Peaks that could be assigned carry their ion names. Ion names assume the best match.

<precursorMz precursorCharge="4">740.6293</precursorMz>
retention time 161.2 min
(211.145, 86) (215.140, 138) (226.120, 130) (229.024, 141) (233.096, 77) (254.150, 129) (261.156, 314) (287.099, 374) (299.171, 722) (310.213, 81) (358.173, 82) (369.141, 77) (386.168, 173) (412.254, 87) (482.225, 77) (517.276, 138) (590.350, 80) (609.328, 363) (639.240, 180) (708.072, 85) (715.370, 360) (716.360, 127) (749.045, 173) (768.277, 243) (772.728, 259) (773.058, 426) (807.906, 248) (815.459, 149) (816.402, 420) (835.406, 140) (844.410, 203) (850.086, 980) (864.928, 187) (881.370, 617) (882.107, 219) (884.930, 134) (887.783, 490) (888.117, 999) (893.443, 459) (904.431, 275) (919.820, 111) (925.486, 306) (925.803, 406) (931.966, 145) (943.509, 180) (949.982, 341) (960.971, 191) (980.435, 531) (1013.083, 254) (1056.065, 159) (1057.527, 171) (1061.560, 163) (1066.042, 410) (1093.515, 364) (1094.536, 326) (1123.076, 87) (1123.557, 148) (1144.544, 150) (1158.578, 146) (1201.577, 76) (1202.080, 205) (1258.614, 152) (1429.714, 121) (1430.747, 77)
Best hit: no peptide assigned
Observed mass: 2958.488 Da

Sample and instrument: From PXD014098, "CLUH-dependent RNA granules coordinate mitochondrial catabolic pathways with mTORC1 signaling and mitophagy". The sample was prepared from Mus musculus. Experimental condition: material: primary hepatocytes; genotype: liver-specific Cluh knockout. The peptides come from proteins digested with trypsin. Instrument: Q Exactive, HCD.